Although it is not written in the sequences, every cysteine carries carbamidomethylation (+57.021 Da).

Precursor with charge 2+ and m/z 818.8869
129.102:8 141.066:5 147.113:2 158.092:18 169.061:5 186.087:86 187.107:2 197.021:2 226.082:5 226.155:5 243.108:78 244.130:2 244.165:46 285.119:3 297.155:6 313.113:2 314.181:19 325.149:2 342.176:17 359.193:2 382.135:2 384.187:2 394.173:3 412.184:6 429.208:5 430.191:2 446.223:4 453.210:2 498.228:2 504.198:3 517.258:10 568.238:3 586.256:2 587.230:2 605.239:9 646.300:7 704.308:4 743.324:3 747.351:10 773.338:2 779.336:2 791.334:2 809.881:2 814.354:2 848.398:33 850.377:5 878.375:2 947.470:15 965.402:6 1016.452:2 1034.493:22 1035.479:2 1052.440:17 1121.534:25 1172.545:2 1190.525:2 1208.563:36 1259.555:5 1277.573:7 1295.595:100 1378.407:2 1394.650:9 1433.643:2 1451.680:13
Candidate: NAGVSSSSVTTEASDPK
Estimated probability: 0.99
PTMs: none
Elemental formula: C65H109N19O30
Mass error: +0.3 ppm
Bond coverage: 15 of 16
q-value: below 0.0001
Protein match: Uncharacterized protein (SMACR_06851, A0A8S8ZPC3)
Protein positions: 173-189
Precursor neutral mass: 1635.759 Da
Cleavage: one end was not made by the enzyme
Order taken from the database: N1-A2
Explained peaks:
129.102 8 y(1)-H2O
141.066 5 unassigned
147.113 2 y(1)
158.092 18 a(2)
169.061 5 b(2)-NH3
186.087 86 b(2)
187.107 2 internal VS
197.021 2 unassigned
226.082 5 b(3)-NH3
226.155 5 y(2)-H2O
243.108 78 b(3)
244.130 2 internal GVS
244.165 46 y(2)
285.119 3 unassigned
297.155 6 unassigned
313.113 2 unassigned
314.181 19 a(4)
325.149 2 b(4)-NH3
342.176 17 b(4)
359.193 2 y(3)
382.135 2 unassigned
384.187 2 unassigned
394.173 3 unassigned
412.184 6 b(5)-NH3
429.208 5 b(5)
430.191 2 unassigned
446.223 4 y(4)
453.210 2 unassigned
498.228 2 b(6)-H2O
504.198 3 unassigned
517.258 10 y(5)
568.238 3 unassigned
586.256 2 unassigned
587.230 2 unassigned
605.239 9 unassigned
646.300 7 y(6)
704.308 4 unassigned
743.324 3 unassigned
747.351 10 y(7)
773.338 2 unassigned
779.336 2 unassigned
791.334 2 unassigned
809.881 2 precursor-H2O++
814.354 2 unassigned
848.398 33 y(8)
850.377 5 unassigned
878.375 2 unassigned
947.470 15 y(9)
965.402 6 unassigned
1016.452 2 unassigned
1034.493 22 y(10)
1035.479 2 unassigned
1052.440 17 unassigned
1121.534 25 y(11)
1172.545 2 unassigned
1190.525 2 unassigned
1208.563 36 y(12)
1259.555 5 unassigned
1277.573 7 y(13)-H2O
1295.595 100 y(13)
1378.407 2 unassigned
1394.650 9 y(14)
1433.643 2 unassigned
1451.680 13 y(15)

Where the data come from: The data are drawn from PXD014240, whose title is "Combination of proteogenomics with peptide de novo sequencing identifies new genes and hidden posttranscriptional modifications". Species of origin: Sordaria macrospora. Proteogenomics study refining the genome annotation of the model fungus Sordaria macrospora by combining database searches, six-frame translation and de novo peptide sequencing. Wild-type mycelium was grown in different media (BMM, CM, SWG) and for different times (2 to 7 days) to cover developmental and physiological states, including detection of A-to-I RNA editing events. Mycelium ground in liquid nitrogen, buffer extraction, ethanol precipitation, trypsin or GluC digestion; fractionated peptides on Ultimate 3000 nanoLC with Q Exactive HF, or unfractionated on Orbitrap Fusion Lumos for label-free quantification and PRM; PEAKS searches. Sample details: strain: R19027 (wild type); genotype: wild type; genome: PRJNA391581; material: mycelium; time: 7 days; medium: BMM liquid medium; method: trypsin digestion, pH 8. The peptides result from digestion with trypsin.